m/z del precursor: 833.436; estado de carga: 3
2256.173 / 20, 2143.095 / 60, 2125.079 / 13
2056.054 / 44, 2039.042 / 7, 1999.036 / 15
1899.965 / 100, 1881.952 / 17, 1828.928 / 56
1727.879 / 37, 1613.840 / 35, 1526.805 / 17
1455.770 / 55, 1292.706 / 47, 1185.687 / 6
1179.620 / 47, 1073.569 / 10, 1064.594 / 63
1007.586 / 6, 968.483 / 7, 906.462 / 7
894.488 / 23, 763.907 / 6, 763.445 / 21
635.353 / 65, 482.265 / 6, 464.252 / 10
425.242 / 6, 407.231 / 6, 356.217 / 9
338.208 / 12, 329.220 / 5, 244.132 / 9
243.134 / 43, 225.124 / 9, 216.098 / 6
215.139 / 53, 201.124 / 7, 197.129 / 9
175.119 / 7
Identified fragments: y1 +R (175.12) | y5 (635.35) | y6 +K (763.45) | y7 +M (894.49) | y9 +GL (1064.59) | y10 +D (1179.62) | y11 +L (1292.71) | y12 +Y (1455.77) | y13 +A (1526.81) | y13^2 (763.91) | y14 +S (1613.84) | y15 +N (1727.88) | y16 +T (1828.93) | y17 +A (1899.97) | y18 +V (1999.04) | y19 +G (2056.05) | y20 +S (2143.10) | y21 +L (2256.17) | b2 +EL (243.13) | b3 +L (356.22) | y16-NH3^2 (906.46) | y17-H2O (1881.95) | y19-NH3 (2039.04) | y20-H2O (2125.08) | b2-H2O (225.12) | b3-H2O (338.21) | b4-H2O (425.24) | b5-H2O (482.27) | a2 (215.14) | internal LS (201.12) | internal TN (216.10)
First choice: ELLSGVATNSAYLDGLMKPYLSR
ID confidence: 0.99
Mods: none
Monoisotopic mass: 2497.2887 Da
Intensity explained: 93%
Observed mass: 2497.286 Da
Order taken from the database: E1-L2, G15-L16, P19-S22

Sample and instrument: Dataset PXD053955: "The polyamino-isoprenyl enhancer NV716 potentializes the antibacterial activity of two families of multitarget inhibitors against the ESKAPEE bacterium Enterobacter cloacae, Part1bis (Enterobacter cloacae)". Species sampled: Enterobacter cloacae. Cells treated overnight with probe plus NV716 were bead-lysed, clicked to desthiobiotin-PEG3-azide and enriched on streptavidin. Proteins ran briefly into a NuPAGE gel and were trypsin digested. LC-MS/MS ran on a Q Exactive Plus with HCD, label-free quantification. Conditions of this sample: strain: ATCC 23355; material: cell lysate; extract: streptavidin enrichment of click-labelled proteins. The peptides come from proteins digested with trypsin. Acquisition was done on Q Exactive Plus. Peaks come from MaxQuant's processed lists, in which most multiply charged fragments are given as 1+.